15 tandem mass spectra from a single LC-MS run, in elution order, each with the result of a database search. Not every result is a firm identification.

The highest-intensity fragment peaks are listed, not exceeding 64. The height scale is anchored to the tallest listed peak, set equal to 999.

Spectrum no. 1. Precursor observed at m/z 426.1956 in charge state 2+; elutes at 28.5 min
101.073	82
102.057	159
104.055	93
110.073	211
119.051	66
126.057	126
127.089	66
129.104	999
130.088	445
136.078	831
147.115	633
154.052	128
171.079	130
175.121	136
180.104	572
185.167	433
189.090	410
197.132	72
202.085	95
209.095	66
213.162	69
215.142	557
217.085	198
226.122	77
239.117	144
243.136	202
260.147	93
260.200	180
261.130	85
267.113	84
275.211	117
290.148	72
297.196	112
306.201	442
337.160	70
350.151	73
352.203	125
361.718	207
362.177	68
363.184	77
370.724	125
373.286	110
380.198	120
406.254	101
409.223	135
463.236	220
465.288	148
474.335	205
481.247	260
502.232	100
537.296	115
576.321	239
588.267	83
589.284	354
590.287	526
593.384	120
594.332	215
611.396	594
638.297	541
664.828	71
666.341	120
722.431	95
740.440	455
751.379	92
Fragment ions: 175.12 -> y(1), 502.23 -> y(4), 202.09 -> b(2), 290.15 -> y(2)
Match: SNFPDDR via the M+1 peak
Confidence: speculative, 30%

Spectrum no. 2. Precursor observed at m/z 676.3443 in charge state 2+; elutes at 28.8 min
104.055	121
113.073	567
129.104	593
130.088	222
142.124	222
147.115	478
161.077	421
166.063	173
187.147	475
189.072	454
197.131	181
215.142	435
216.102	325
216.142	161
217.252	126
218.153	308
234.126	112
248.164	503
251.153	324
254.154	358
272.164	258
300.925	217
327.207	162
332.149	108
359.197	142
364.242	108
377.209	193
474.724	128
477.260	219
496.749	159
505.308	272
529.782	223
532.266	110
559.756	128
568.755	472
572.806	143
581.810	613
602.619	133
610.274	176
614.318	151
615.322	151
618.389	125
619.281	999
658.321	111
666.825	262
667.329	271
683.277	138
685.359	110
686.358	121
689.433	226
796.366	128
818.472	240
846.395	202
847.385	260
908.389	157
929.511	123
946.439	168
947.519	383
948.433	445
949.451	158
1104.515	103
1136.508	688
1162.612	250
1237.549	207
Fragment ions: 581.81 -> y(10)(2+), 129.10 -> y(1)-H2O, 248.16 -> y(2), 147.12 -> y(1), 189.07 -> b(2), 161.08 -> a(2), 947.52 -> y(8), 505.31 -> y(4), 667.33 -> prec-NH3(2+), 1162.61 -> y(10), 818.47 -> y(7), 689.43 -> y(6), 529.78 -> y(9)-NH3(2+), 130.09 -> y(1)-NH3, 377.21 -> y(3), 572.81 -> y(10)-H2O(2+), 359.20 -> y(3)-H2O, 618.39 -> y(5), 929.51 -> y(8)-H2O, 104.06 -> imm. M
Match: GMSQEEALKETK via the M+1 peak
Confidence: firm, 99%

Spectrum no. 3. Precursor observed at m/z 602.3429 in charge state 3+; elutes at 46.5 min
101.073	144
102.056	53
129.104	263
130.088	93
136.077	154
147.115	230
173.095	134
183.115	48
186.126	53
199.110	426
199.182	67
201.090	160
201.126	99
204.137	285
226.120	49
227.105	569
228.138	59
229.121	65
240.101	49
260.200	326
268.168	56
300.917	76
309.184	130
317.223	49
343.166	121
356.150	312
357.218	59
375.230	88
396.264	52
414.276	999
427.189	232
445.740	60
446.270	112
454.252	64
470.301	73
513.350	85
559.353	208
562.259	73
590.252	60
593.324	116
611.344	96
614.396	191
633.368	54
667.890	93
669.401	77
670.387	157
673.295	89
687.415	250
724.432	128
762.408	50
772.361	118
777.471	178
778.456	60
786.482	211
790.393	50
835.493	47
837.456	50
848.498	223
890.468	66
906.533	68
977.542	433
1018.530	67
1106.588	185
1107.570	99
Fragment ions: 260.20 -> y(2), 129.10 -> y(1)-H2O, 687.42 -> y(6), 147.12 -> y(1), 786.48 -> y(7), 559.35 -> y(5), 670.39 -> y(6)-NH3, 136.08 -> imm. Y, 101.07 -> imm. Q, 446.27 -> y(4), 201.13 -> a(2), 130.09 -> y(1)-NH3, 375.23 -> y(3), 669.40 -> y(6)-H2O, 470.30 -> b(4), 1018.53 -> b(8), 890.47 -> b(7), 229.12 -> b(2), 445.74 -> b(7)(2+), 357.22 -> b(3), 633.37 -> b(5), 102.06 -> imm. E, 837.46 -> y(14)-NH3(2+), 762.41 -> b(6)
Match: IDKLYEQQVQLADLK via the M+1 peak
Confidence: firm, 99%

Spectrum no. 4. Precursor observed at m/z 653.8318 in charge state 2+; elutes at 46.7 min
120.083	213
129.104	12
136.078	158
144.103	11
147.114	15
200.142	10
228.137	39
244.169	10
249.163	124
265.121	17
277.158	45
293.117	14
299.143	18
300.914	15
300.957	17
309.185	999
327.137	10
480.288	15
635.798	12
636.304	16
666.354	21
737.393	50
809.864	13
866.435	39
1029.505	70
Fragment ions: 120.08 -> imm. F, 136.08 -> imm. Y, 249.16 -> a(2), 1029.51 -> y(9), 737.39 -> y(7), 277.16 -> b(2), 866.44 -> y(8), 666.35 -> y(6), 480.29 -> y(4), 147.11 -> y(1), 129.10 -> y(1)-H2O
Match: LYYEAGEFSVK via the M+1 peak
Confidence: firm, 99%

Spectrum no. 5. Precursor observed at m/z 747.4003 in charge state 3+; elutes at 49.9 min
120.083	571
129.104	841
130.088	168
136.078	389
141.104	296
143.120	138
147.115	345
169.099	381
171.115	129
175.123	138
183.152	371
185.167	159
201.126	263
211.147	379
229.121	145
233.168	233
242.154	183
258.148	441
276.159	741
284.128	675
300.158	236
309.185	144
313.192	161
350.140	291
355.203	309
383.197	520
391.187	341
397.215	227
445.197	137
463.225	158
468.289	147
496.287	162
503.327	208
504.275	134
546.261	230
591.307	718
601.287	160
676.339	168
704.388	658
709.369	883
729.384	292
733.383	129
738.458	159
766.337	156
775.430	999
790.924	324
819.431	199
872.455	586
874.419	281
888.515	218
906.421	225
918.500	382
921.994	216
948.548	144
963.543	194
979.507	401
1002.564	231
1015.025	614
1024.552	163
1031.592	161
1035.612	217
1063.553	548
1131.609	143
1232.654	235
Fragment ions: 775.43 -> y(7), 709.37 -> y(19)(3+), 129.10 -> y(1)-H2O, 276.16 -> y(2), 591.31 -> y(5), 284.13 -> internal PAD, 704.39 -> y(6), 1015.03 -> y(18)(2+), 872.46 -> y(15)(2+), 1063.55 -> y(19)(2+), 383.20 -> internal PADV, 258.15 -> y(2)-H2O, 979.51 -> y(17)(2+), 136.08 -> imm. Y, 169.10 -> internal PA, 211.15 -> b(2), 183.15 -> a(2), 147.12 -> y(1), 391.19 -> y(3), 790.92 -> y(14)(2+), 141.10 -> internal PA-CO, 201.13 -> internal IS, 1232.65 -> y(11), 1002.56 -> y(9), 546.26 -> internal PADVY, 397.22 -> b(4), 888.52 -> y(8), 921.99 -> y(16)(2+), 676.34 -> b(12)(2+), 130.09 -> y(1)-NH3, 496.29 -> b(5), 468.29 -> a(5), 229.12 -> internal ID, 1131.61 -> y(10), 445.20 -> internal SIDE, 504.28 -> y(4)
Match: IPADVYGYKTENIAISIDEK via the M+1 peak
Confidence: firm, 99%

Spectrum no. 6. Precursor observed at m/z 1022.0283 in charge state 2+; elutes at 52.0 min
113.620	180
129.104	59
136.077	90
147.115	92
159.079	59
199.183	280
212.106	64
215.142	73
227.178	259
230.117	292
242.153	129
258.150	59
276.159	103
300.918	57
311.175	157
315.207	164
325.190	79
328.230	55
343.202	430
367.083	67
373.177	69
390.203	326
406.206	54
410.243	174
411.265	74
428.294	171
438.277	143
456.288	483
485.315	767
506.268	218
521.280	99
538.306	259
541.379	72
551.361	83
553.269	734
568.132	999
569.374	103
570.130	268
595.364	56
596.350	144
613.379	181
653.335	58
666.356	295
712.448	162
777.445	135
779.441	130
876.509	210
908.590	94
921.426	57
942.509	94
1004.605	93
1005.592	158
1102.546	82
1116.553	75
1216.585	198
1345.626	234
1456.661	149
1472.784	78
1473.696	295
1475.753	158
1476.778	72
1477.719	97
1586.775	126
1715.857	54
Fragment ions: 553.27 -> y(4), 456.29 -> b(5), 343.20 -> internal LTGA, 390.20 -> y(3), 1473.70 -> y(11), 666.36 -> y(5), 230.12 -> internal TGA, 199.18 -> a(2), 227.18 -> b(2), 1345.63 -> y(10), 1216.59 -> y(9), 428.29 -> a(5), 1456.66 -> y(11)-NH3, 438.28 -> b(5)-H2O, 779.44 -> y(6), 242.15 -> internal GAI, 1586.78 -> y(12), 569.37 -> b(6), 276.16 -> y(2), 942.51 -> y(7), 147.12 -> y(1), 136.08 -> imm. Y, 551.36 -> b(6)-H2O, 1102.55 -> y(8), 541.38 -> a(6), 373.18 -> y(3)-NH3, 212.11 -> internal TGA-H2O, 129.10 -> y(1)-H2O, 258.15 -> y(2)-H2O, 328.23 -> b(3)
Match: ILTGAIQENC[Carbamidomethyl]YLIYNEK via the M+1 peak
Confidence: firm, 99%

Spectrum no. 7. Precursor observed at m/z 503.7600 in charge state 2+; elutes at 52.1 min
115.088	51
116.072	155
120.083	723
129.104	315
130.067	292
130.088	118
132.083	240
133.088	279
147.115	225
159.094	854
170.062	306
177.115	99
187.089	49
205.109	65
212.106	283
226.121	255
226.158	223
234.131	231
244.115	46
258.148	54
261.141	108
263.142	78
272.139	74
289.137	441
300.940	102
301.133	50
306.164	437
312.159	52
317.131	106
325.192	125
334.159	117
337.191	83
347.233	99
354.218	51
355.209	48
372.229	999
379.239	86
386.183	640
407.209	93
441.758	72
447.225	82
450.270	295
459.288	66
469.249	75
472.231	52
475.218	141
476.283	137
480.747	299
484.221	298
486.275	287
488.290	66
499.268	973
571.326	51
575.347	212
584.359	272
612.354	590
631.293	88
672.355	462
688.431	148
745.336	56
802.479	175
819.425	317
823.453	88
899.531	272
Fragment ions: 372.23 -> y(3), 159.09 -> imm. W, 120.08 -> imm. F, 672.36 -> y(5), 306.16 -> a(2), 819.43 -> y(6), 129.10 -> y(1)-H2O, 486.28 -> y(4), 147.12 -> y(1), 130.09 -> y(1)-NH3, 334.16 -> b(2), 469.25 -> y(4)-NH3, 258.15 -> y(2)-NH3, 354.22 -> y(3)-H2O
Match: WFWNPQK via the M+1 peak
Confidence: firm, 99%

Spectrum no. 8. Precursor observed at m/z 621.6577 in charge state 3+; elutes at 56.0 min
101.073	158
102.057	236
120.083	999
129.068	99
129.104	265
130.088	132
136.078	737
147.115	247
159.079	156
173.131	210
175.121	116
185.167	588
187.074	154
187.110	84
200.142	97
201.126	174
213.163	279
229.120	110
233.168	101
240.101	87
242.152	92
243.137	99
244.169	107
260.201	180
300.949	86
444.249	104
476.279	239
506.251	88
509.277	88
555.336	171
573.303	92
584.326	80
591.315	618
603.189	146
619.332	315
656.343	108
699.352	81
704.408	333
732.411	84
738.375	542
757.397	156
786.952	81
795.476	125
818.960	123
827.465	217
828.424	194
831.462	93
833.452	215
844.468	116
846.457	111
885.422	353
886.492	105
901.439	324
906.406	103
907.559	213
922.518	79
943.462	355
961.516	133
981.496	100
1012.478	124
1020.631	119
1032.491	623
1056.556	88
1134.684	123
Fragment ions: 120.08 -> imm. F, 136.08 -> imm. Y, 591.32 -> b(5), 738.38 -> y(6), 704.41 -> b(6), 901.44 -> y(7), 129.10 -> y(1)-H2O, 147.12 -> y(1), 476.28 -> y(4), 102.06 -> imm. E, 833.45 -> b(7), 260.20 -> y(2), 101.07 -> imm. Q, 961.52 -> b(8), 130.09 -> y(1)-NH3, 1012.48 -> y(8)-NH3, 444.25 -> b(4), 573.30 -> b(5)-H2O, 506.25 -> y(8)-H2O(2+)
Match: KSVEFLEQYFDSEIK via the M+1 peak
Confidence: firm, 99%

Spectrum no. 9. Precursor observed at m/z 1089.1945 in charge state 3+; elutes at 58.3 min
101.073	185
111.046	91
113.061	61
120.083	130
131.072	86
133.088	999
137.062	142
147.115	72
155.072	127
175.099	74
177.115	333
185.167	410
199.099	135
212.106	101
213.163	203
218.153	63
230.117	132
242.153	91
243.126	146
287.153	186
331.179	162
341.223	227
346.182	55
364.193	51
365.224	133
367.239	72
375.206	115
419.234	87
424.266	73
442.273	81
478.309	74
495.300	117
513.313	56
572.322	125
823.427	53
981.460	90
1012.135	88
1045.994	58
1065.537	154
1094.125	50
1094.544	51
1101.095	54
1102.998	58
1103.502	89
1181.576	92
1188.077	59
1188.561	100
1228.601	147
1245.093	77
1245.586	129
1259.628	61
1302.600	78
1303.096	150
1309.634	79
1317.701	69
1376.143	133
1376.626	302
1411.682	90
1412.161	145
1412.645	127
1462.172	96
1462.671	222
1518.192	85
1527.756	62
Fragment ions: 185.17 -> a(2), 1376.63 -> y(25)(2+), 341.22 -> b(3), 1462.67 -> y(27)(2+), 213.16 -> b(2), 101.07 -> imm. Q, 1065.54 -> y(11), 1303.10 -> y(24)(2+), 1228.60 -> y(12), 365.22 -> y(3), 120.08 -> imm. F, 1245.59 -> y(23)(2+), 495.30 -> b(5)-H2O, 1518.19 -> y(28)-NH3(2+), 442.27 -> b(4), 478.31 -> y(4), 424.27 -> b(4)-H2O, 147.12 -> y(1), 218.15 -> y(2), 1527.76 -> y(15), 513.31 -> b(5), 823.43 -> y(7)
Match: VIQTAFDN[Deamidated]GIDFYDHADIYGGGASEEIFAK via the M+1 peak
Confidence: fair, 65%
Not ruled out: VIQTAFDNGIDFYDHADIYGGGASEEIFAK via the M+2 peak - speculative, 25%
Either deamidation, or the instrument picked a heavier isotope.

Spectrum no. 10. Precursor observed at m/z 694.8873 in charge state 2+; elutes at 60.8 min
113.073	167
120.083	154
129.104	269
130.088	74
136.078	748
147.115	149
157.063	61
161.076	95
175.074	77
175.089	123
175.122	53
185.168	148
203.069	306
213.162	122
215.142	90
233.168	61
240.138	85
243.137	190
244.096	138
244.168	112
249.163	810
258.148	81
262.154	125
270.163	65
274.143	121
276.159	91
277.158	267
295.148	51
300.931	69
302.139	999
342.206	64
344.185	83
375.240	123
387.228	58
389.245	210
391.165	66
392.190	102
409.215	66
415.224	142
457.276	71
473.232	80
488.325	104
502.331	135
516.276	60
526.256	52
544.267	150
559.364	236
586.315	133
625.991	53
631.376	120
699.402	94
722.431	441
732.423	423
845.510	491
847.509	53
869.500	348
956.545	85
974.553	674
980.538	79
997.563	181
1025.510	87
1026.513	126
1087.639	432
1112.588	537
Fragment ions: 302.14 -> b(3), 974.55 -> y(8), 845.51 -> y(7), 1087.64 -> y(9), 732.42 -> y(6), 203.07 -> b(2), 129.10 -> y(1)-H2O, 389.25 -> y(3), 544.27 -> b(5), 147.12 -> y(1), 415.22 -> b(4), 502.33 -> y(4), 274.14 -> a(3), 631.38 -> y(5), 276.16 -> y(2), 956.55 -> y(8)-H2O, 344.19 -> internal EIT, 258.15 -> y(2)-H2O, 473.23 -> internal EITE, 175.07 -> a(2), 130.09 -> y(1)-NH3, 342.21 -> internal VLE, 516.28 -> a(5), 387.23 -> a(4), 526.26 -> b(5)-H2O
Match: SDVLEITEILEK
Confidence: firm, 99%

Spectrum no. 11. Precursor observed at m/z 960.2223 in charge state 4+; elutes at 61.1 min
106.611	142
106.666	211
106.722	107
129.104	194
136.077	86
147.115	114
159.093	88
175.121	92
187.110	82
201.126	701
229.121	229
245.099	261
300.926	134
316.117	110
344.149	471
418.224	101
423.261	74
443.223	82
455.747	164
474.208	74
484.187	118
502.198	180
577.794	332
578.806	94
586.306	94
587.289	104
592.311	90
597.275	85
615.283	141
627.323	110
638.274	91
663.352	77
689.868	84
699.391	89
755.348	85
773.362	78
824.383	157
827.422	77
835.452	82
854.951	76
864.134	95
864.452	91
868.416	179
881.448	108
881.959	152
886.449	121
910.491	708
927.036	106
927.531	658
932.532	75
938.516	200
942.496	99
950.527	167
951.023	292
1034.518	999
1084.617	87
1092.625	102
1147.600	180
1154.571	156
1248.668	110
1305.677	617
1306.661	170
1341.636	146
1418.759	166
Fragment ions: 910.49 -> y(7), 201.13 -> a(2), 344.15 -> b(3), 577.79 -> y(9)(2+), 229.12 -> b(2), 455.75 -> y(7)(2+), 1154.57 -> y(9), 1341.64 -> b(23)(2+), 586.31 -> y(4), 175.12 -> y(1), 638.27 -> internal PFFMD, 699.39 -> y(5), 136.08 -> imm. Y, 443.22 -> b(4)
Match: DIDVTTSNLVDISNKEHYPFFMDPM[Oxidation]PNLYFTR via the M+2 peak
Confidence: tentative, 60%

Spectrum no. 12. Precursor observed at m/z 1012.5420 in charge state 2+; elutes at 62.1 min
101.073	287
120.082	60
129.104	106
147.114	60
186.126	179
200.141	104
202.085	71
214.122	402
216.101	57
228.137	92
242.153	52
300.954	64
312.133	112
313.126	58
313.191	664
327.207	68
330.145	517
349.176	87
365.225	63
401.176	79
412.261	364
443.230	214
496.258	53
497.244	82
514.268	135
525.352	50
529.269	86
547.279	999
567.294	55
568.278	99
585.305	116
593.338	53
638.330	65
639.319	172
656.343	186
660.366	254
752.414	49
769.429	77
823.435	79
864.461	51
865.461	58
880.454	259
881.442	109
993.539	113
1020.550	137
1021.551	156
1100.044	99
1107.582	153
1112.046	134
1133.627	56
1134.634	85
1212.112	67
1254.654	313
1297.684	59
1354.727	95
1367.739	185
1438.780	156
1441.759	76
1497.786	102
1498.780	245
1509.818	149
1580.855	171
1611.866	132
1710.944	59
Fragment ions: 547.28 -> y(5), 313.19 -> internal QIA, 330.15 -> b(3), 214.12 -> internal AAA, 1254.65 -> y(11), 101.07 -> imm. Q, 880.45 -> y(8), 660.37 -> y(6), 443.23 -> b(4), 656.34 -> b(7), 1367.74 -> y(12), 639.32 -> b(7)-NH3, 1580.86 -> y(15), 1438.78 -> y(13), 1107.58 -> y(10), 1509.82 -> y(14), 514.27 -> b(5), 585.31 -> b(6), 993.54 -> y(9), 312.13 -> b(3)-H2O, 129.10 -> y(1)-H2O, 200.14 -> internal NL-CO, 568.28 -> b(6)-NH3, 228.14 -> internal NL, 349.18 -> y(3), 529.27 -> y(5)-H2O, 497.24 -> b(5)-NH3, 823.44 -> y(7), 769.43 -> b(8), 202.09 -> b(2), 327.21 -> internal IAAA, 638.33 -> b(7)-H2O, 147.11 -> y(1), 120.08 -> imm. F, 216.10 -> internal SQ, 567.29 -> b(6)-H2O, 496.26 -> b(5)-H2O, 242.15 -> internal QI
Match: NSQIAAAIFNLGYLPTSDK via the M+1 peak
Confidence: firm, 99%

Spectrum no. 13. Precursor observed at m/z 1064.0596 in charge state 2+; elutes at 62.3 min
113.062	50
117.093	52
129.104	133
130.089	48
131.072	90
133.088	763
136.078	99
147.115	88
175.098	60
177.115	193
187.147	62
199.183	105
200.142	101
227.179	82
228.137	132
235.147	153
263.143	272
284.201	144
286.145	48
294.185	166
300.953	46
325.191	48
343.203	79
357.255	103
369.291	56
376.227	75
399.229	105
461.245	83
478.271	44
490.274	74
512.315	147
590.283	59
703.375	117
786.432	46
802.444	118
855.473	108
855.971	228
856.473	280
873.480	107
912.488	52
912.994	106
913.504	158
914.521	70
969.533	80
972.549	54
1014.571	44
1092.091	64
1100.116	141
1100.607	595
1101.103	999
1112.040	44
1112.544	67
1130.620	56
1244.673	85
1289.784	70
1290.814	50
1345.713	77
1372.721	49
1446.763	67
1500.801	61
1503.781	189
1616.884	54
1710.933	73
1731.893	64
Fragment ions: nothing assigned
Match: unassigned

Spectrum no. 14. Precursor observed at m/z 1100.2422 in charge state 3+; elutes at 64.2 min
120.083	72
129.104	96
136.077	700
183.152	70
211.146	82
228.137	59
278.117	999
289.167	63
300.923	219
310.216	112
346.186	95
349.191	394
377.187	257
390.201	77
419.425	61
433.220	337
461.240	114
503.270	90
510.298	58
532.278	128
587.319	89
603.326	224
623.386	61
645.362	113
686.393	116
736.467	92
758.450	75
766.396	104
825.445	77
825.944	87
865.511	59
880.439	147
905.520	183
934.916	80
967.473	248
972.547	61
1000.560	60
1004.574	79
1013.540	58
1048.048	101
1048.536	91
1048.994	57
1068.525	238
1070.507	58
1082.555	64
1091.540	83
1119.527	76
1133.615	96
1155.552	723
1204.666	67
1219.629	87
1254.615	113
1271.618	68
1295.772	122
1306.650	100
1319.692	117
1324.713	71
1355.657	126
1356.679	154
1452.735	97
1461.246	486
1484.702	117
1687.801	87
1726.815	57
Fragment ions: 278.12 -> b(3), 1155.55 -> y(11), 136.08 -> imm. Y, 1461.25 -> y(27)(2+), 349.19 -> a(4), 433.22 -> y(4), 377.19 -> b(4), 967.47 -> y(9), 1068.53 -> y(10), 603.33 -> y(6), 880.44 -> y(8), 1355.66 -> y(13), 1484.70 -> y(14), 686.39 -> b(7), 1254.62 -> y(12), 310.22 -> internal VPL, 766.40 -> y(7), 1306.65 -> y(24)(2+), 1452.74 -> y(27)-NH3(2+), 346.19 -> y(3), 587.32 -> b(6), 211.15 -> internal PL, 183.15 -> internal PL-CO, 289.17 -> y(2), 623.39 -> internal PLVAEL, 510.30 -> internal PLVAE, 1013.54 -> b(19)-H2O(2+), 1726.82 -> y(16)
Match: GGYVPLVAELLESKDEIETVSTSNYGISGNR via the M+1 peak
Confidence: firm, 99%

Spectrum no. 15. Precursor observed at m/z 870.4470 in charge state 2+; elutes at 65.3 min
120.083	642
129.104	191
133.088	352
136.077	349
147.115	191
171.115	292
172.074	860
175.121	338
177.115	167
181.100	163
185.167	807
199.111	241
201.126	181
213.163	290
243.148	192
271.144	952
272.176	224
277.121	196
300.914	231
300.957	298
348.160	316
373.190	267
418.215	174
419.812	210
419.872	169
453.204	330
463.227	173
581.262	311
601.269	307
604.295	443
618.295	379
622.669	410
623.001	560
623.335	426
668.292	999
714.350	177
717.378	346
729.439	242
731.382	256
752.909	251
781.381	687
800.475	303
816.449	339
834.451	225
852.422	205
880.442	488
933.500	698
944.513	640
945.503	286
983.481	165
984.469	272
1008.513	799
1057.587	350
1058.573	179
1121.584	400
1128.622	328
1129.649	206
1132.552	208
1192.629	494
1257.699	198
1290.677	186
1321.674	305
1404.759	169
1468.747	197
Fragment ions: 668.29 -> y(5), 271.14 -> b(3), 172.07 -> b(2), 185.17 -> internal VL-CO, 1008.51 -> y(8), 781.38 -> y(6), 120.08 -> imm. F, 944.51 -> y(8)-CH4SO, 1192.63 -> y(10), 880.44 -> y(7), 604.30 -> y(5)-CH4SO, 1121.58 -> y(9), 618.30 -> b(6), 717.38 -> y(6)-CH4SO, 816.45 -> y(7)-CH4SO, 175.12 -> y(1), 453.20 -> y(3), 348.16 -> internal FEA, 581.26 -> y(4), 601.27 -> b(6)-NH3, 1321.67 -> y(11), 213.16 -> internal VL, 731.38 -> b(7), 1468.75 -> y(12), 277.12 -> internal FE, 243.15 -> a(3), 201.13 -> internal LS, 714.35 -> b(7)-NH3, 418.22 -> b(4)
Match: GNVFEAIQVLSQMM[Oxidation]R via the M+1 peak
Confidence: tentative, 55%
Not ruled out: GNVFEAIQVLSQM[Oxidation]MR via the M+1 peak - tentative, 40%
Same sequence; the site is what is uncertain.

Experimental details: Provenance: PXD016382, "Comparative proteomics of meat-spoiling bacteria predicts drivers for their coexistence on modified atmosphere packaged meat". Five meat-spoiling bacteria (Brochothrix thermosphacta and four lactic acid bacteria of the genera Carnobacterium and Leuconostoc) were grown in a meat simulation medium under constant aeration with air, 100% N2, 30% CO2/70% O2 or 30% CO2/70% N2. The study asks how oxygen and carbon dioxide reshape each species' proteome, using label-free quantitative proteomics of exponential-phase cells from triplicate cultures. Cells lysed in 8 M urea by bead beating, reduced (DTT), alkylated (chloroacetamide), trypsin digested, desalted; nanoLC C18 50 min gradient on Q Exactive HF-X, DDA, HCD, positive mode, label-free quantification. Conditions of this sample: material: bacterial cells; medium: meat simulation medium; time: exponential growth phase. The enzyme used for digestion was trypsin. Fragmentation was carried out by HCD, with Q Exactive HF-X as the instrument.